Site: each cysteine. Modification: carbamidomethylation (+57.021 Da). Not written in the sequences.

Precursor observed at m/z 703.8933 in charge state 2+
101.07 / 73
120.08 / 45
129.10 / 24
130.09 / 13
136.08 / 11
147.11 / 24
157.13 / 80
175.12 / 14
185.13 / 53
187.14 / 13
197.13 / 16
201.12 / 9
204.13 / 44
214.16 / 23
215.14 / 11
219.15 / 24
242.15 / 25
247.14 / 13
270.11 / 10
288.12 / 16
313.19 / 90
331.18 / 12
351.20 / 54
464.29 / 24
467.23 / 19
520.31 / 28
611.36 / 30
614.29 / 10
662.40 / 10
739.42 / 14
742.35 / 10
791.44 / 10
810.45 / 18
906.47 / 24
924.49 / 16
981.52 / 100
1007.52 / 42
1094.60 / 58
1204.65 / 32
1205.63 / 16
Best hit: AIQLGNAQFLFGK
Probability: 99%
Elemental formula: C66H103N17O17 | Cleavages seen: 11 of 12 | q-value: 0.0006
Fragment matches:
101.07 / 73 "imm(Q)"
120.08 / 45 "imm(F)"
129.10 / 24 "y1-18"
130.09 / 13 "y1-17"
136.08 / 11 "unassigned"
147.11 / 24 "y1"
157.13 / 80 "a2"
175.12 / 14 "unassigned"
185.13 / 53 "b2"
187.14 / 13 "unassigned"
197.13 / 16 "unassigned"
201.12 / 9 "unassigned"
204.13 / 44 "y2"
214.16 / 23 "int IQ-28"
215.14 / 11 "unassigned"
219.15 / 24 "unassigned"
242.15 / 25 "int IQ"
247.14 / 13 "unassigned"
270.11 / 10 "unassigned"
288.12 / 16 "unassigned"
313.19 / 90 "b3"
331.18 / 12 "unassigned"
351.20 / 54 "y3"
464.29 / 24 "y4"
467.23 / 19 "unassigned"
520.31 / 28 "unassigned"
611.36 / 30 "y5"
614.29 / 10 "unassigned"
662.40 / 10 "unassigned"
739.42 / 14 "y6"
742.35 / 10 "unassigned"
791.44 / 10 "unassigned"
810.45 / 18 "y7"
906.47 / 24 "unassigned"
924.49 / 16 "y8"
981.52 / 100 "y9"
1007.52 / 42 "unassigned"
1094.60 / 58 "y10"
1204.65 / 32 "unassigned"
1205.63 / 16 "y11-17"

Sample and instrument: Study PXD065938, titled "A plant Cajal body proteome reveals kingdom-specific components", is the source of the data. Sample: Nicotiana benthamiana. Sample details: material: leaf; extract: streptavidin-enriched biotinylated proteins; treatment: biotin labelling; method: Q Exactive HF, top7; pooled peak list. The protease used was trypsin. Fragment m/z values are singly charged equivalents where a charge could be assigned, and as recorded otherwise.